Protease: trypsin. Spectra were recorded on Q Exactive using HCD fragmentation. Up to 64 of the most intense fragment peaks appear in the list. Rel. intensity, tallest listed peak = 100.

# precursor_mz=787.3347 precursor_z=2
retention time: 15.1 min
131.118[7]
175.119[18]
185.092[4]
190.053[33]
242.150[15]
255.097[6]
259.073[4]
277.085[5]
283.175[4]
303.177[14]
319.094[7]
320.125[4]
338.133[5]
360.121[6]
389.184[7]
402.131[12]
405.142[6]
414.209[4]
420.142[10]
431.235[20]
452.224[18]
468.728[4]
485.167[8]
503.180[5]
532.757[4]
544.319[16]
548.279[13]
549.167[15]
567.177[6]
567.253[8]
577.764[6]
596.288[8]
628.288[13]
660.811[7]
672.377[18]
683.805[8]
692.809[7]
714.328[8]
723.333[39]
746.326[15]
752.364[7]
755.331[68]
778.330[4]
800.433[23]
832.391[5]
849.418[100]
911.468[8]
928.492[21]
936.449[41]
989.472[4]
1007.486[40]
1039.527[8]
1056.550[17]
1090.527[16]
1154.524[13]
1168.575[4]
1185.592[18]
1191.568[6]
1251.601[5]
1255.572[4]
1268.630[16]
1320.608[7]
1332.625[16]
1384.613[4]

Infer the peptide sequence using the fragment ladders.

The precursor has m/z 787.3347 and charge 2+, which gives a neutral mass of 1572.655 Da.

y fragments, read from the C-terminus, starting with one water and one proton (19.018):
y1 175.119: +156.101 = R
y3 452.224: +277.105 = tentatively N + Y, order unknown
y4 567.253: +115.029 = D
y6 752.364: +185.111 = tentatively G + K, order unknown
y7 849.418: +97.054 = P
y8 936.449: +87.031 = S
y9 1007.486: +71.037 = A
y10 1154.524: +147.038 = M(+15.99)
y11 1255.572: +101.048 = T
y12 1384.613: +129.041 = E
Difference between MH+ and the last y ion: 189.05 = M(+15.99) with the terminal +42.01

From the N-terminus, the b series, with one proton (1.007) as its origin:
b1 190.053: +189.046 = M(+15.99) with the terminal +42.01
b2 319.094: +129.041 = E
b3 420.142: +101.048 = T
b4 567.177: +147.035 = M(+15.99)

These steps get as far as (+42.01)-M(+15.99)ETM(+15.99)ASP[185.111]D[277.105]R, leaving the gaps open.

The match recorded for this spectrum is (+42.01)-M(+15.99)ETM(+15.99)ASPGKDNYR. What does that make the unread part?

GK weighs 185.116, for the gap of 185.111.
NY weighs 277.106, for the gap of 277.105.
Calculated mass 1572.655 Da; observed 1572.655 Da.

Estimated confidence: very strong, 99%
What each peak is: y1 at 175.119; internal SP at 185.092; b1 at 190.053; b2-CH4SO at 255.097; internal PGK at 283.175; b2 at 319.094; internal TM(+15.99)A at 320.125; b3-H2O at 402.131; b3 at 420.142; y3 at 452.224; y8 2+ at 468.728; b4-CH4SO at 503.180; b4-H2O at 549.167; b4 at 567.177; y4 at 567.253; y10 2+ at 577.764; y11-CH4SO 2+ at 596.288; y11 2+ at 628.288; y12-CH4SO 2+ at 660.811; y12-H2O 2+ at 683.805; y12 2+ at 692.809; y6 at 752.364; prec-CH4SO 2+ at 755.331; prec-H2O 2+ at 778.330; y7-NH3 at 832.391; y7 at 849.418; y8 at 936.449; y9-H2O at 989.472; y9 at 1007.486; y10-CH4SO at 1090.527; y10 at 1154.524; y11-CH4SO at 1191.568; y11 at 1255.572; y12-CH4SO at 1320.608; y12 at 1384.613
Further peaks fit a co-eluting peptide: LQM(+15.99)EQQQQLQQR (2+), giving b2 at 242.150; y2 at 303.177; b3 at 389.184; y3 at 431.235; y4 at 544.319; y5 at 672.377; y6 at 800.433; y7 at 928.492; y8 at 1056.550; y9 at 1185.592; y10 at 1332.625